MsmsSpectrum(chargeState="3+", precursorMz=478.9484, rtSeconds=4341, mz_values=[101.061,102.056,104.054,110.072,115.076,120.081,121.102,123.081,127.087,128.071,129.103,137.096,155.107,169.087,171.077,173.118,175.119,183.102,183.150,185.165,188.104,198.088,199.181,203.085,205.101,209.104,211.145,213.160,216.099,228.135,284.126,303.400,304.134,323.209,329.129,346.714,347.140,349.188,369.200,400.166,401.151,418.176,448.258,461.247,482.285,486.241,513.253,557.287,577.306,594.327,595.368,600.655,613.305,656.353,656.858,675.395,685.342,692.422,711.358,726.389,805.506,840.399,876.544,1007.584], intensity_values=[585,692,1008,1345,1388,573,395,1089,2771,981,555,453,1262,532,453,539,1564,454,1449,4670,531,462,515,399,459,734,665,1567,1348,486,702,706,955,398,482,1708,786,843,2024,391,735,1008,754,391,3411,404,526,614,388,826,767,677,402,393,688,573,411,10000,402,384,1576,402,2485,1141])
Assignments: 692.422 = y6; 185.165 = a2; 482.285 = y4; 876.544 = y8; 369.200 = y3; 346.714 = y6 2+; 805.506 = y7; 213.160 = b2; 175.119 = y1; 183.150 = int. LP-CO; 216.099 = int. NT; 110.072 = immonium H; 1007.584 = y9; 418.176 = int. NTMA; 104.054 = immonium M; 304.134 = int. TMA; 347.140 = int. NTM; 595.368 = y5; 211.145 = int. LP; 675.395 = y6-NH3; 188.104 = int. NT-CO; 228.135 = int. LN; 329.129 = int. NTM-H2O; 198.088 = int. NT-H2O; 613.305 = b6-NH3; 203.085 = int. MA; 726.389 = b7-NH3
Shortlist:
  VLNTMALPIIGHR - 99%
Mods: none
Chemical formula: C64H111N19O16S
Monoisotopic mass: 1433.8177 Da
Error: +4.0 ppm
Backbone bonds with an ion: 9 of 12
Residues the ladder does not order: V1-L2, N3-T4, G11-H12

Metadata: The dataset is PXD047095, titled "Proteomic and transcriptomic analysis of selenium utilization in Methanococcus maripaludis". Taxonomy: Methanococcus maripaludis. Digestion protease: trypsin. The measurements used Q Exactive as the mass spectrometer and HCD for fragmentation.